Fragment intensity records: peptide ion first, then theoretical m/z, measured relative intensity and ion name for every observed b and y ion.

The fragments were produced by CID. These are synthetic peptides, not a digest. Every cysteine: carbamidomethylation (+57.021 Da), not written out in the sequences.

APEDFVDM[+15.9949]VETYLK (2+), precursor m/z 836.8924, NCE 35
260.197 3.6 (y2) | 298.140 4.4 (b3) | 413.167 16.6 (b4) | 423.260 10.4 (y3) | 450.231 0.2 (y7^2+) |
524.308 28.0 (y4) | 557.278 0.8 (y9^2+) | 560.235 17.6 (b5) | 653.350 24.1 (y5) | 659.304 31.5 (b6) |
688.326 1.5 (y11^2+) | 752.419 24.9 (y6) | 752.847 24.9 (y12^2+) | 774.330 20.4 (b7) | 801.374 61.7 (y13^2+) |
899.454 33.1 (y7) | 921.366 5.4 (b8) | 1014.481 100.0 (y8) | 1020.434 9.0 (b9) | 1113.550 56.3 (y9) |
1149.477 15.0 (b10) | 1250.525 6.5 (b11) | 1260.618 29.2 (y10) | 1375.645 25.6 (y11) | 1413.588 6.1 (b12) |
1504.688 12.1 (y12) | 1526.672 7.8 (b13) | 1601.740 0.4 (y13)

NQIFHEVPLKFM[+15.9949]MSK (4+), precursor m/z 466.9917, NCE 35
147.113 1.3 (y1) | 183.096 1.5 (y3^2+) | 234.145 0.6 (y2) | 243.109 17.4 (b2) | 263.133 1.0 (y6^3+) |
320.664 1.8 (b5^2+) | 330.148 2.1 (y5^2+) | 333.178 21.3 (y8^3+) | 356.193 7.6 (b3) | 365.185 0.8 (y3) |
366.201 1.6 (y9^3+) | 385.185 5.9 (b6^2+) | 394.196 2.3 (y6^2+) | 402.893 3.7 (b10^3+) | 409.215 2.6 (y10^3+) |
434.719 10.8 (b7^2+) | 454.902 8.9 (y11^3+) | 483.246 1.2 (b8^2+) | 499.264 100.0 (y8^2+) | 503.925 78.7 (y12^3+) |
512.221 1.1 (y4) | 544.607 1.7 (b13^3+) | 548.798 4.0 (y9^2+) | 584.305 15.6 (y14^3+) | 603.835 1.6 (b10^2+) |
613.320 6.6 (y10^2+) | 640.320 1.0 (b5) | 659.289 4.4 (y5) | 677.369 0.2 (b11^2+) | 681.849 6.4 (y11^2+) |
755.383 1.1 (y12^2+) | 769.363 1.8 (b6) | 787.384 2.0 (y6) | 868.431 1.0 (b7) | 900.468 0.3 (y7) |
965.484 0.1 (b8) | 997.521 0.2 (y8) | 1078.568 0.1 (b9)

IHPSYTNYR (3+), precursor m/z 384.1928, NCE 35
126.079 0.1 (b2^2+) | 169.595 0.6 (y2^2+) | 175.119 3.5 (y1) | 218.121 3.1 (b4^2+) | 226.616 10.1 (y3^2+) |
251.150 100.0 (b2) | 277.140 49.3 (y4^2+) | 299.653 11.5 (b5^2+) | 338.182 33.7 (y2) | 348.203 2.4 (b3) |
350.177 93.6 (b6^2+) | 358.672 3.9 (y5^2+) | 402.188 0.5 (y6^2+) | 407.198 19.7 (b7^2+) | 435.235 10.9 (b4) |
450.714 13.6 (y7^2+) | 452.225 89.6 (y3) | 488.730 3.2 (b8^2+) | 553.273 27.3 (y4) | 598.298 31.4 (b5) |
699.346 7.6 (b6) | 716.336 0.4 (y5) | 803.368 0.1 (y6) | 813.389 0.9 (b7)

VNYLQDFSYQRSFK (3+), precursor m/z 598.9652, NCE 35
214.119 5.4 (b2) | 269.161 0.1 (y4^2+) | 294.181 0.2 (y2) | 333.190 0.3 (y5^2+) | 377.182 4.5 (b3) |
381.213 0.1 (y3) | 414.722 0.4 (y6^2+) | 458.238 1.0 (y7^2+) | 490.266 1.3 (b4) | 531.772 5.8 (y8^2+) |
537.314 0.2 (y4) | 589.285 8.8 (y9^2+) | 618.325 0.3 (b5) | 653.315 24.8 (y10^2+) | 665.373 0.2 (y5) |
709.857 31.4 (y11^2+) | 733.352 0.6 (b6) | 751.357 0.2 (b12^2+) | 791.388 100.0 (y12^2+) | 824.891 0.2 (b13^2+) |
828.436 0.1 (y6) | 848.410 25.2 (y13^2+) | 880.420 0.1 (b7) | 915.468 0.1 (y7) | 1062.537 0.5 (y8) |
1177.564 0.1 (y9) | 1305.622 0.1 (y10)

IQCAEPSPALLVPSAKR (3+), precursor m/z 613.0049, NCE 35
175.119 0.1 (y1) | 231.145 0.1 (y4^2+) | 242.150 8.4 (b2) | 279.672 0.4 (y5^2+) | 329.206 0.7 (y6^2+) |
374.251 0.7 (y3) | 402.181 5.1 (b3) | 442.290 0.5 (y8^2+) | 461.283 1.0 (y4) | 473.218 2.0 (b4) |
526.335 3.7 (y10^2+) | 558.336 10.9 (y5) | 569.851 5.3 (y11^2+) | 602.260 8.0 (b5) | 618.377 4.7 (y12^2+) |
657.404 2.4 (y6) | 682.898 10.2 (y13^2+) | 699.313 1.4 (b6) | 718.417 19.1 (y14^2+) | 770.488 2.4 (y7) |
786.345 0.2 (b7) | 798.432 100.0 (y15^2+) | 862.462 3.7 (y16^2+) | 883.398 0.4 (b8) | 883.572 0.4 (y8) |
954.435 0.9 (b9) | 954.609 0.9 (y9) | 1051.662 0.5 (y10) | 1067.519 0.6 (b10) | 1138.694 0.1 (y11) |
1180.603 0.5 (b11) | 1235.747 0.2 (y12) | 1279.672 0.1 (b12)

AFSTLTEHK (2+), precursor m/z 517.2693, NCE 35
147.113 0.6 (y1) | 219.113 20.0 (b2) | 284.172 15.5 (y2) | 306.145 7.8 (b3) | 314.177 1.7 (y5^2+) |
364.701 2.5 (y6^2+) | 407.193 2.0 (b4) | 408.217 52.7 (y7^2+) | 413.214 7.2 (y3) | 444.217 0.9 (b8^2+) |
481.751 20.4 (y8^2+) | 514.262 0.1 (y4) | 621.324 1.2 (b6) | 627.346 22.8 (y5) | 728.394 26.4 (y6) |
750.367 2.0 (b7) | 815.426 100.0 (y7) | 887.426 14.5 (b8) | 962.494 0.2 (y8)

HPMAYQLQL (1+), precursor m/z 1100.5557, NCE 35
366.159 4.3 (b3) | 373.245 3.4 (y3) | 437.197 6.0 (b4) | 501.303 5.1 (y4) | 600.260 9.0 (b5) |
664.366 5.6 (y5) | 728.318 22.0 (b6) | 735.404 44.8 (y6) | 841.403 56.3 (b7) | 866.444 30.6 (y7) |
963.497 100.0 (y8) | 969.461 81.3 (b8)

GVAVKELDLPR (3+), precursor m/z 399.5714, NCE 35
136.589 0.1 (y2^2+) | 157.097 29.7 (b2) | 175.119 0.7 (y1) | 193.132 0.8 (y3^2+) | 228.134 5.7 (b3) |
228.152 5.7 (b5^2+) | 250.645 0.9 (y4^2+) | 272.172 7.2 (y2) | 292.674 0.4 (b6^2+) | 307.187 1.1 (y5^2+) |
327.203 2.3 (b4) | 349.216 2.2 (b7^2+) | 385.256 7.9 (y3) | 406.729 1.2 (b8^2+) | 435.756 14.7 (y7^2+) |
455.298 0.2 (b5) | 463.271 2.7 (b9^2+) | 485.290 42.3 (y8^2+) | 500.283 5.8 (y4) | 520.809 100.0 (y9^2+) |
570.343 1.1 (y10^2+) | 584.340 0.9 (b6) | 613.367 0.6 (y5) | 697.424 0.7 (b7) | 742.409 0.8 (y6) |
812.451 1.2 (b8) | 870.504 0.1 (y7) | 925.535 0.1 (b9)

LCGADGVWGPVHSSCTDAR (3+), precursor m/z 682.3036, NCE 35
231.619 0.1 (y4^2+) | 246.156 8.4 (y2) | 274.122 7.7 (b2) | 331.143 1.9 (b3) | 355.150 0.1 (y6^2+) |
361.183 1.1 (y3) | 402.181 2.0 (b4) | 462.231 0.4 (y4) | 467.196 2.1 (y8^2+) | 517.208 5.9 (b5) |
565.256 4.1 (y10^2+) | 574.229 0.8 (b6) | 593.767 16.7 (y11^2+) | 622.261 1.2 (y5) | 625.293 2.3 (b12^2+) |
668.809 1.1 (b13^2+) | 673.297 9.9 (b7) | 686.807 2.0 (y12^2+) | 709.293 1.3 (y6) | 712.325 0.2 (b14^2+) |
736.341 2.9 (y13^2+) | 764.852 20.0 (y14^2+) | 796.325 3.4 (y7) | 822.365 14.6 (y15^2+) | 842.864 3.0 (b16^2+) |
857.884 2.6 (y16^2+) | 859.377 3.9 (b8) | 886.394 100.0 (y17^2+) | 900.377 15.1 (b17^2+) | 916.398 1.7 (b9) |
933.384 2.4 (y8) | 966.410 7.9 (y18^2+) | 1013.451 0.1 (b10) | 1032.453 0.1 (y9) | 1112.519 0.8 (b11) |
1129.505 1.5 (y10) | 1186.527 1.1 (y11) | 1336.610 0.1 (b13) | 1372.606 0.1 (y12) | 1423.642 0.1 (b14) |
1471.675 0.1 (y13) | 1528.696 0.8 (y14)

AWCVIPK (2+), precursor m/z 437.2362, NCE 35
147.113 1.6 (y1) | 244.166 33.3 (y2) | 258.124 44.6 (b2) | 308.678 1.1 (y5^2+) | 357.250 7.0 (y3) |
401.718 11.0 (y6^2+) | 418.154 12.6 (b3) | 456.318 13.7 (y4) | 517.223 9.4 (b4) | 616.349 100.0 (y5) |
630.307 26.2 (b5) | 727.360 3.0 (b6) | 802.428 1.1 (y6)

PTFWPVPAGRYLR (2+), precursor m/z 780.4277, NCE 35
288.203 3.3 (y2) | 346.176 23.4 (b3) | 368.217 1.3 (y6^2+) | 416.743 10.1 (y7^2+) | 451.266 8.5 (y3) |
466.277 2.8 (y8^2+) | 514.804 36.5 (y9^2+) | 532.255 24.9 (b4) | 555.298 1.4 (b10^2+) | 607.843 37.3 (y10^2+) |
629.308 10.4 (b5) | 636.830 4.1 (b11^2+) | 664.389 8.4 (y5) | 681.378 50.0 (y11^2+) | 693.372 6.6 (b12^2+) |
728.377 29.8 (b6) | 731.901 32.1 (y12^2+) | 735.426 9.9 (y6) | 825.429 1.9 (b7) | 832.479 54.0 (y7) |
896.466 2.7 (b8) | 931.547 9.5 (y8) | 953.488 1.1 (b9) | 1028.600 100.0 (y9) | 1109.589 8.9 (b10) |
1214.679 8.4 (y10) | 1272.652 4.5 (b11) | 1361.748 2.1 (y11) | 1385.736 51.6 (b12) | 1462.795 0.3 (y12)